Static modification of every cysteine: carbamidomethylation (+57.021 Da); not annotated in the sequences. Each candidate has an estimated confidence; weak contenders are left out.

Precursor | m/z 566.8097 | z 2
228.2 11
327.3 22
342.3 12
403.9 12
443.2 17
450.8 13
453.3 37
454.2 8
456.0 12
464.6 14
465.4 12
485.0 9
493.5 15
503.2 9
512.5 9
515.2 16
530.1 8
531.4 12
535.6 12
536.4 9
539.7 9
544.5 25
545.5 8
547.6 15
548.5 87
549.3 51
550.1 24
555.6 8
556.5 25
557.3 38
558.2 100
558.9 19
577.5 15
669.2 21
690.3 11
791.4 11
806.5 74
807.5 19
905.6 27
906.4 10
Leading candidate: NLVHIITHGE
Confidence: 99%
Modified residues: none
Formula: C50H81N15O15
Theoretical neutral mass: 1131.6037 Da
Precursor mass error: +1.0 ppm
Backbone bonds with an ion: 6 of 9
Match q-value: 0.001
Taxon: Mus musculus
Observed mass: 1131.605 Da
Cleavage: one end was not made by the enzyme
Explained peaks: b2 at 228.2, b3 at 327.3, y3 at 342.3, y7 2+ at 403.9, y4 at 443.2, y8 2+ at 453.3, y5 at 556.5, parent-H2O 2+ at 558.2, b5 at 577.5, y6 at 669.2, b6 at 690.3, b7 at 791.4, y7 at 806.5, y7 iso1 at 807.5, y8 at 905.6, y8 iso1 at 906.4

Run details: This one is from Mus musculus. Sample conditions: material: heart ventricle lysate; treatment: IgG isotype control antibody. Protease used: trypsin. The measurements used LTQ Orbitrap Discovery as the mass spectrometer and CID for fragmentation. Fragment tolerance: 0.5 m/z.